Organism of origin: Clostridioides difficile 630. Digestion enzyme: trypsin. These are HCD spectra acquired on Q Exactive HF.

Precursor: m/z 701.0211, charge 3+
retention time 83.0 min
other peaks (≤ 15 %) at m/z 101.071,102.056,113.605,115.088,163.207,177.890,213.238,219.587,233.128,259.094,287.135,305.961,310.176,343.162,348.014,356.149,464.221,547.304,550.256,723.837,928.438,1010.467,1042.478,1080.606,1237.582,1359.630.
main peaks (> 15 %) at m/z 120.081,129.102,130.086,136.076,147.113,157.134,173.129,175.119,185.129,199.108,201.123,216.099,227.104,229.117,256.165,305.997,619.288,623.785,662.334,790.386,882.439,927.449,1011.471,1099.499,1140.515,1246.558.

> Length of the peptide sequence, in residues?
Residues: 20.

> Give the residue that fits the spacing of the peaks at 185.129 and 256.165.
Gap 71.036: alanine (A), residue mass 71.037.

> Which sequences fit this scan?
ALASQALSIFGDHQDVMAAR
Certainty: 0.99
Not ruled out: none close

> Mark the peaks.
101.071 immonium Q, 120.081 immonium F, 157.134 a2+, 173.129 int. LS-CO, 175.119 y1+, 185.129 b2+, 201.123 int. LS, 216.099 int. SQ, 256.165 b3+, 287.135 int. ASQ, 343.162 int. QDV, 464.221 y8++, 547.304 y5+, 550.256 y10++, 623.785 y11++, 662.334 y6+, 723.837 y13++, 790.386 y7+, 927.449 y8+, 928.438 b18++, 1042.478 y9+, 1099.499 y10+, 1246.558 y11+, 1359.630 y12+

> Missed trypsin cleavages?
Missed sites: 0.

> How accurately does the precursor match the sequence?
A theoretical m/z of 701.0214 puts the error at -0.4 ppm.